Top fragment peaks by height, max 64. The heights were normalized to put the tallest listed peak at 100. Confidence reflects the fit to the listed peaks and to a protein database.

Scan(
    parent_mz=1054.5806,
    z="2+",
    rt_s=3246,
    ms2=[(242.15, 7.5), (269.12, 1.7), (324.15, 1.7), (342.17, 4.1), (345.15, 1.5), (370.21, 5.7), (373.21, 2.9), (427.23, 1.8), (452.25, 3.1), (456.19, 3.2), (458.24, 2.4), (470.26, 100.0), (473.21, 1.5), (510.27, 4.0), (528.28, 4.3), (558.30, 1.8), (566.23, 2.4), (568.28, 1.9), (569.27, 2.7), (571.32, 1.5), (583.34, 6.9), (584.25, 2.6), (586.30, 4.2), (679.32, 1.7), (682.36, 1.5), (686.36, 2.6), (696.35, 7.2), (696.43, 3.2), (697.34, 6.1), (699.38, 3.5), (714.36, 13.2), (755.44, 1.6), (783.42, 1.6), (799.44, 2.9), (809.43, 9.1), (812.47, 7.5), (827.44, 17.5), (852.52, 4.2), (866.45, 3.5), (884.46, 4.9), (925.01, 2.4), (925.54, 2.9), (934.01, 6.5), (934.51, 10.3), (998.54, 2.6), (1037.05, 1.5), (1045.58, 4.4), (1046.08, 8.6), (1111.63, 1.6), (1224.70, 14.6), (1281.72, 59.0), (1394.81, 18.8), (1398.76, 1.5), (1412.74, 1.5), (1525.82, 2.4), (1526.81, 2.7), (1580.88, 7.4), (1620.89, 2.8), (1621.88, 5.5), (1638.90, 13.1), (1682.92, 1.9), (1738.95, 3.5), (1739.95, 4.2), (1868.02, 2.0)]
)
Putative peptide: IQQGTWIGPFQGVLLPPEK [0.99]
Theoretical neutral mass: 2107.1466 Da; Error: +0.0 ppm; Intensity explained: 87%; Bonds covered: 12 of 18; Neutral mass: 2107.147 Da; Order taken from the database: I1-Q2, P9-Q11, G12-V13, P17-K19
Peak identities: [(373.21, "y3+"), (470.26, "y4+"), (583.34, "y5+"), (696.43, "y6+"), (852.52, "y8+"), (1224.70, "y11+"), (1281.72, "y12+"), (1394.81, "y13+"), (1580.88, "y14+"), (1738.95, "y16+"), (934.01, "y17++"), (242.15, "b2+"), (370.21, "b3+"), (427.23, "b4+"), (528.28, "b5+"), (714.36, "b6+"), (827.44, "b7+"), (884.46, "b8+"), (1412.74, "b13+"), (1525.82, "b14+"), (1638.90, "b15+"), (452.25, "y4-H2O+"), (925.01, "y17-H2O++"), (510.27, "b5-H2O+"), (696.35, "b6-H2O+"), (697.34, "b6-NH3+"), (809.43, "b7-H2O+"), (866.45, "b8-H2O+"), (1620.89, "b15-H2O+"), (1621.88, "b15-NH3+"), (686.36, "a6+"), (799.44, "a7+"), (1045.58, "parent-H2O++"), (324.15, "PPE internal"), (345.15, "GTW internal"), (458.24, "GTWI internal"), (473.21, "QGTW internal"), (934.51, "y17++ isotope"), (1046.08, "parent-H2O++ isotope"), (1526.81, "b14+ isotope"), (1739.95, "y16+ isotope")]

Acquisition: The sample: run type: standard. The fragmentation method was HCD. The peptides are synthetic standards.